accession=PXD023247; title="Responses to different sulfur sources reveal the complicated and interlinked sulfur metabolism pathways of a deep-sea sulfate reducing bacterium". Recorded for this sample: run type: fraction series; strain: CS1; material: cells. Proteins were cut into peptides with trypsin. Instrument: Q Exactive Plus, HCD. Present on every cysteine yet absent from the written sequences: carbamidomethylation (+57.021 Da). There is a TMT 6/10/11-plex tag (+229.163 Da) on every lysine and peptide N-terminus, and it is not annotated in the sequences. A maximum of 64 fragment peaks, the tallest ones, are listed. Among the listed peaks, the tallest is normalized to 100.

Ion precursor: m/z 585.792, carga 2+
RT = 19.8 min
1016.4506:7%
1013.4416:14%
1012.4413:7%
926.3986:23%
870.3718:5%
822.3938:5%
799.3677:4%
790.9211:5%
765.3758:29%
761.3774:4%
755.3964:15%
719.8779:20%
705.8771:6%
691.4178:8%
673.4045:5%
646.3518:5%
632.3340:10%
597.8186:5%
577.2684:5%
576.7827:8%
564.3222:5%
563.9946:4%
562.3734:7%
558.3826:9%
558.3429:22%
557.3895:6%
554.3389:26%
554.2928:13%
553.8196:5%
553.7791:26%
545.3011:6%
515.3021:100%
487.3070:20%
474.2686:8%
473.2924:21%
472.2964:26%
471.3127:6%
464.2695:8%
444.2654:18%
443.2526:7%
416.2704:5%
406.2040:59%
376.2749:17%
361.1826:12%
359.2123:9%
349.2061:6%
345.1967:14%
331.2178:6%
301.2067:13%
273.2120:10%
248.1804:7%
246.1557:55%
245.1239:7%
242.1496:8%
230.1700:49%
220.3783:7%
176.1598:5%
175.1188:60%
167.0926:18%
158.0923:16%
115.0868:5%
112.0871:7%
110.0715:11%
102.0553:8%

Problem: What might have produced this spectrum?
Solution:
1. AYWDGSSR	95%

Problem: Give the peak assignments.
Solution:
imm. R-NH3 112.0871
y1-NH3 158.0923
y1 175.1188
cleaved tag 230.1700
y2-NH3 245.1239
a1 273.2120
b1 301.2067
y4 406.2040
b2 464.2695
precursor-H2O^2 576.7827
b3-H2O 632.3340
b4 765.3758
b5 822.3938
y7 870.3718